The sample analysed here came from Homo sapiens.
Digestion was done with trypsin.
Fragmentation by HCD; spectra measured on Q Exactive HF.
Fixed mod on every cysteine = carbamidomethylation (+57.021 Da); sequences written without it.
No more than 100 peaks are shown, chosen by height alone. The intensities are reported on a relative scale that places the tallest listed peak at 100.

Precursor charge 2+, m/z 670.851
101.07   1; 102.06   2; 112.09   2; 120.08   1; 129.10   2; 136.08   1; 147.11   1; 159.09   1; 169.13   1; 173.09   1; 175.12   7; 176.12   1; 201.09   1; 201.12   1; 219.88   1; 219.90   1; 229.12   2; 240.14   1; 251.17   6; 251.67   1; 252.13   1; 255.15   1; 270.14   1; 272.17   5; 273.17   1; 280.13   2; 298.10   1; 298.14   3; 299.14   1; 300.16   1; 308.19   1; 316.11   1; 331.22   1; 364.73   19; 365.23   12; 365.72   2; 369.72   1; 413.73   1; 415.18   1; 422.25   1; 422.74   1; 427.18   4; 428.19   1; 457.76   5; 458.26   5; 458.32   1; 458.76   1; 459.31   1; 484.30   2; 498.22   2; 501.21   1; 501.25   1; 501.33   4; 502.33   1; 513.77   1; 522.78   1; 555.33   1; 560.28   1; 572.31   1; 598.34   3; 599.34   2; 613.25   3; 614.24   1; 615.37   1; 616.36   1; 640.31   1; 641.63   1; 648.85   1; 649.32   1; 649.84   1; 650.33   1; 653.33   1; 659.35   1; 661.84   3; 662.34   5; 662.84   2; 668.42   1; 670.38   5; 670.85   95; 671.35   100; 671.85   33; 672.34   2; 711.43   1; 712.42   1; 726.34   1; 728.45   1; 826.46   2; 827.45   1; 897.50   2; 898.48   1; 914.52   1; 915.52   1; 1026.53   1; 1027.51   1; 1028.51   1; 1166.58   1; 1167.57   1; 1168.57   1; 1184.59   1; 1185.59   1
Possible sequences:
- (-17.03)-QSVEADINGLRR (confidence 0.99)
Formula: C55H93N19O20 | Matched intensity: 82% | Cleavages seen: 8 of 11 | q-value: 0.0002 | Precursor neutral mass: 1339.687 Da
Matched peaks:
precursor++ iso1: 671.35
precursor++: 670.85
precursor++ iso2: 671.85
y6++: 364.73
y1+: 175.12
precursor-NH3++: 662.34
y8++: 457.76
b4+: 427.18
y4+: 501.33
y5-NH3+: 598.34
b3+: 298.14
precursor-H2O++: 661.84
b6+: 613.25
precursor-NH3++ iso1: 662.84
y4-NH3+: 484.30
b5+: 498.22
y7-NH3+: 826.46
b3-H2O+: 280.13
E immonium: 102.06
internal VE: 229.12
R-NH3 immonium: 112.09
b11+: 1166.58
y7++: 422.25
y6-NH3+: 711.43
internal EAD: 316.11
internal VE-CO: 201.12
a3+: 270.14
y9-NH3+: 1026.53
internal EAD-H2O: 298.10
y7-NH3++: 413.73
internal VEAD: 415.18
y5+: 615.37
y4+ iso1: 502.33
b3+ iso1: 299.14
b7+: 726.34
b4+ iso1: 428.19
y1+ iso1: 176.12
y6+: 728.45
y9-NH3++: 513.77
y2+: 331.22
internal EA-CO: 173.09
internal VEA: 300.16
Q immonium: 101.07
internal EA: 201.09
y8+: 914.52
y8+ iso1: 915.52